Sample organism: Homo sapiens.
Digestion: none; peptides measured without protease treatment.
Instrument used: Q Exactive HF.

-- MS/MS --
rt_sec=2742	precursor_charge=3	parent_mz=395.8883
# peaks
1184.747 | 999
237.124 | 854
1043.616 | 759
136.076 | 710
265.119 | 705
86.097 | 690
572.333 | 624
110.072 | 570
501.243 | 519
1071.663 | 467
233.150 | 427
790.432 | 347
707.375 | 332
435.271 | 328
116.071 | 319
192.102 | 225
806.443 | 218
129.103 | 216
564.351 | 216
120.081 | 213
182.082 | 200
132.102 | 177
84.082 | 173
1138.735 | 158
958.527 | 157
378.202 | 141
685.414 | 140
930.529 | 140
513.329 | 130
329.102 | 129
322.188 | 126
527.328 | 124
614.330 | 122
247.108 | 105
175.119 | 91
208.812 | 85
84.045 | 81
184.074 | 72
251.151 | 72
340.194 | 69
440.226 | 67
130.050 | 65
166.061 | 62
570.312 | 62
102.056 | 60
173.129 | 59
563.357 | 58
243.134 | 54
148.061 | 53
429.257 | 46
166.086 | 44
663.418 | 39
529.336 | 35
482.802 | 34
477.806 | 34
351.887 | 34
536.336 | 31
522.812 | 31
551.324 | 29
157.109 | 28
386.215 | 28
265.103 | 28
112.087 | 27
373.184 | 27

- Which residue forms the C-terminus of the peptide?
  Arginine, written R.

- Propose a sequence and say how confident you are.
  RTQDIHIFR (confidence 99%)

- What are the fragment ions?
  86.097 is imm L/I, 572.333 is y4+, 110.072 is imm H, 501.243 is b4+, 435.271 is y3+, 120.081 is imm F, 685.414 is y5+, 322.188 is y2+, 614.330 is b5+, 175.119 is y1+, 84.045 is imm Q-NH3, 157.109 is y1-H2O+, 386.215 is b3+, 112.087 is imm R-NH3

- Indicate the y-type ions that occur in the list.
  y1, y2, y3, y4 and y5.

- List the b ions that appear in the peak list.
  b3, b4 and b5.

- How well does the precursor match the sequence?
  The calculated m/z comes out at 395.8878, for an error of +1.4 ppm.

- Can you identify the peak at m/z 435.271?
  At m/z 435.271: y3+, corresponding to the last 3 residues (IFR), charge 1+.